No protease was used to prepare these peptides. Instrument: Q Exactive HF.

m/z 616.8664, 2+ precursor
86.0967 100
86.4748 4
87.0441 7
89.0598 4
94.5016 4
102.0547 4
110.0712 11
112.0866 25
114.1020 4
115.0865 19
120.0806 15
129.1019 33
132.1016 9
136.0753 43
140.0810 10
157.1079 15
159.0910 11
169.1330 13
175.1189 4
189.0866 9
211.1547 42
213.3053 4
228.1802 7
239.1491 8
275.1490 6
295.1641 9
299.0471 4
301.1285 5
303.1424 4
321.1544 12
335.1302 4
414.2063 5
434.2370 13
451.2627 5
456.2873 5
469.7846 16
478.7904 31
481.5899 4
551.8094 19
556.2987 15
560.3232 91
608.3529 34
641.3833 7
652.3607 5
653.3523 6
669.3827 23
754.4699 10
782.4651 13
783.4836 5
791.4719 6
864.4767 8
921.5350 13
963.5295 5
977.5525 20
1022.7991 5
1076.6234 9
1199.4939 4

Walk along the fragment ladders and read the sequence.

For precursor m/z 616.8664 and charge 2+: neutral mass 1231.718 Da.

The y-ion series, read from the C-terminus, with a start of 19.018 (water plus a proton):
y1 132.1016: +113.0838 = L/I
y2 295.1641: +163.0625 = Y
y3 451.2627: +156.0986 = R
y? 791.4719: +340.2092 = a gap of unknown composition
y? 977.5525: +186.0806 = W
y? 1076.6234: +99.0709 = V
Step from the last y ion to MH+: 156.10 = R

We read the b series from the N-terminus, starting from a proton (1.007):
b? 556.2987: +555.2914 = a gap of unknown composition
b? 669.3827: +113.0840 = L/I
b? 782.4651: +113.0824 = L/I
Subtract the last b ion from the whole peptide (MH+, less water): 432.25 = a gap of unknown composition

Across the two ladders, b 556.2987 to the complement of y 791.4719: 114.04 = N

The match is the peptide RVWNLIRYI. Its calculated mass is 1231.719 Da. The steps do not tell L from I, so the letters chosen there are not shown by the ladders.

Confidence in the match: secure, 99%
Matched peaks:
132.1016,y1
295.1641,y2
451.2627,y3
791.4719,y6
977.5525,y7
1076.6234,y8
556.2987,b4
669.3827,b5
782.4651,b6
469.7846,b7^2
434.2370,y3-17
239.1491,b2-17
652.3607,b5-17
921.5350,b7-17
228.1802,a2
641.3833,a5
754.4699,a6
608.3529,precursor-17^2
301.1285,internal WN
86.0967,immonium L/I
112.0866,immonium R-17
136.0753,immonium Y
159.0910,immonium W